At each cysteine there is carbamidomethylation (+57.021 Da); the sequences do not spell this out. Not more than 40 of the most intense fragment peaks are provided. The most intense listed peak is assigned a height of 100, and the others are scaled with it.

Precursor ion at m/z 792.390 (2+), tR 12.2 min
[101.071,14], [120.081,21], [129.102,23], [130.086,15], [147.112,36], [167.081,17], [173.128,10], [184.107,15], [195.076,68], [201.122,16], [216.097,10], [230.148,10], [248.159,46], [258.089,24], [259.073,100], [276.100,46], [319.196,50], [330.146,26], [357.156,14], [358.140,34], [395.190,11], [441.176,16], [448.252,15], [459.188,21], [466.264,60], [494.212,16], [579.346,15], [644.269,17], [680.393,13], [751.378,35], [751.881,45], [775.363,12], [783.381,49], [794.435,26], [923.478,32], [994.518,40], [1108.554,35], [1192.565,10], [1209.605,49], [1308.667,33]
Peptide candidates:
- QM[+15.9949]VTNAENTLFATK (confident, 99%)
Molecular formula: C67H110N18O24S | Bond coverage: 12 of 13 | From protein: Heat shock 70 kDa protein, mitochondrial (mhsp70, Q8I0H7) | Location: 85-98 | Measured neutral mass: 1582.765 Da | Order taken from the database: Q1-M2
Interpreted peaks:
y1	147.11
y2	248.16
y3	319.20
y4	466.26
y5	579.35
y6	680.39
y7	794.44
y8	923.48
y9	994.52
y10	1108.55
y11	1209.61
y12	1308.67
b2	276.10
y1-H2O	129.10
y1-NH3	130.09
y2-H2O	230.15
y4-H2O	448.25
b2-H2O	258.09
b2-NH3	259.07
b3-H2O	357.16
b3-NH3	358.14
b4-NH3	459.19
b6-NH3	644.27
a1	101.07
precursor-H2O²⁺	783.38
int. VT-CO	173.13
int. VT	201.12
int. TN	216.10
F immonium	120.08

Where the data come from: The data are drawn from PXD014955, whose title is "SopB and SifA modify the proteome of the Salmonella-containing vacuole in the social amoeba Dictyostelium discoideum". The study covers Dictyostelium discoideum and Salmonella enterica subsp. enterica serovar Typhimurium str. 14028S. Recorded for this sample: fraction: gel slice 4. Protease: trypsin. Instrument: Q Exactive (fragmentation by HCD).